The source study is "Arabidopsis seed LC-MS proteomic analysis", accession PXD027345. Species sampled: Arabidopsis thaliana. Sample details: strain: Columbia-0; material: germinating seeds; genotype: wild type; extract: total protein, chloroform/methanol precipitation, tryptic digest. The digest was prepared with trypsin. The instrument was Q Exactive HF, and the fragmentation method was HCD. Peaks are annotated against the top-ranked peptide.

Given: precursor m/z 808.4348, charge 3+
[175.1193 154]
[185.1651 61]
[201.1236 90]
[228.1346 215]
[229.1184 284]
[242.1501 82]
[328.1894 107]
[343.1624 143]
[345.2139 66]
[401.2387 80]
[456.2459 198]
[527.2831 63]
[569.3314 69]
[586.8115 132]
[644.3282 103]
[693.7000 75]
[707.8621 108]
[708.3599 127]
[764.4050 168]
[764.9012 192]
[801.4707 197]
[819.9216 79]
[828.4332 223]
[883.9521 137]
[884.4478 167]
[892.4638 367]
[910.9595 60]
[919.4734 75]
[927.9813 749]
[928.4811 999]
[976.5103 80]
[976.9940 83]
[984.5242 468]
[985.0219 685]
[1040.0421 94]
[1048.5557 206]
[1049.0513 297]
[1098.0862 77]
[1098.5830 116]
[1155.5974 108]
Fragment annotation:
- y1+ +R, 175.1193
- y7+, 801.4707
- y7++, 401.2387
- y10++ +QQD, 586.8115
- y12++ +QN, 707.8621
- y13++ +L, 764.4050
- y14++ +Q, 828.4332
- y15++ +Q, 892.4638
- y16++ +A, 927.9813
- y17++ +L, 984.5242
- y18++ +Q, 1048.5557
- y19++ +V, 1098.0862
- y20++ +D, 1155.5974
- b2+ +ID, 229.1184
- b3+ +V, 328.1894
- b4+ +Q, 456.2459
- b5+ +L, 569.3314
- y14-NH3++, 819.9216
- y15-NH3++, 883.9521
- y16-NH3++, 919.4734
- y18-NH3++, 1040.0421
- a2+, 201.1236
- internal-VQ, 228.1346
- internal-QL, 242.1501
- internal-DVQ, 343.1624
- y12++ isotope, 708.3599
- y13++ isotope, 764.9012
- y15-NH3++ isotope, 884.4478
- y16++ isotope, 928.4811
- y17++ isotope, 985.0219
- y18++ isotope, 1049.0513
- y19++ isotope, 1098.5830
Top candidate: IDVQLAQQLQNQQDSRGNIVR
Match confidence: very strong, 99%
Alternative assignments: none found
Chemical formula: C100H171N35O35
Monoisotopic mass: 2422.2677 Da
Explained intensity: 92%
Precursor neutral mass: 2422.283 Da
Order not fixed by the main ion series: Q10-N11, Q12-D14, S15-V20